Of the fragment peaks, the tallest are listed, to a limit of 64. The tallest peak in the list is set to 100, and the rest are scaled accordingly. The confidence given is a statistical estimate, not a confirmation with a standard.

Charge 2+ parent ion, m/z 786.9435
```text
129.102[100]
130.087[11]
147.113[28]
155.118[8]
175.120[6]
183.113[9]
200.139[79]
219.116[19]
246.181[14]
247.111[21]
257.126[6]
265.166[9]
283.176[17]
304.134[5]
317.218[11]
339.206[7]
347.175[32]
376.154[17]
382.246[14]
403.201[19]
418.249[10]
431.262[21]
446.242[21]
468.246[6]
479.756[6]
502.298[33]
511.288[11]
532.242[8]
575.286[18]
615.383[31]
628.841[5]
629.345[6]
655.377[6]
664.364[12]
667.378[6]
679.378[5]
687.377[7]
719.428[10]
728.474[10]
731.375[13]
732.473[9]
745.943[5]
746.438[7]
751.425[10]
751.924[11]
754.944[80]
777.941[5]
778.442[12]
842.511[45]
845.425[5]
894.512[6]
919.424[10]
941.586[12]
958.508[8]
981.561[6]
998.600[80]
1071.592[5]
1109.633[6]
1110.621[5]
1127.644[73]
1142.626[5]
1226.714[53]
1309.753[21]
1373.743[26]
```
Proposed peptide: AKM[+15.9949]VEGVNILANAVK, high, 99%
Mods: oxidation on M3
Theoretical neutral mass: 1571.8705 Da
Precursor mass error: +1.2 ppm
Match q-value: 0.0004
Taxon: Burkholderia thailandensis
Order not fixed by the main ion series: none
Labelled peaks: 129.102 y1-H2O, 130.087 y1-NH3, 147.113 y1, 183.113 b2-NH3, 200.139 b2, 219.116 internal M[+15.9949]V-CO, 246.181 y2, 247.111 internal M[+15.9949]V, 257.126 internal ANA, 283.176 b3-CH4SO, 317.218 y3, 347.175 b3, 376.154 internal M[+15.9949]VE, 382.246 b4-CH4SO, 418.249 a4, 431.262 y4, 446.242 b4, 479.756 b9++, 502.298 y5, 511.288 b5-CH4SO, 575.286 b5, 615.383 y6, 628.841 b12++, 629.345 b12++ iso1, 655.377 y13-CH4SO++, 664.364 b13++, 667.378 b7-CH4SO, 687.377 y13++, 719.428 y14-CH4SO++, 728.474 y7, 731.375 b7, 751.425 y14++, 751.924 y14++ iso1, 754.944 p-CH4SO++, 777.941 p-H2O++, 842.511 y8, 845.425 b8, 941.586 y9, 958.508 b9, 981.561 y10-NH3, 998.600 y10, 1071.592 b10, 1109.633 y11-H2O, 1110.621 y11-NH3, 1127.644 y11, 1142.626 b11, 1226.714 y12, 1309.753 y13-CH4SO, 1373.743 y13

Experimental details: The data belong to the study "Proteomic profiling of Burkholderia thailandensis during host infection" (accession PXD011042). Species listed for the study: Homo sapiens and Burkholderia thailandensis. Conditions of this sample: extract: total lysate (input); fraction: gel band 10. Protein digestion was performed with trypsin. The instrument in this experiment was Q Exactive.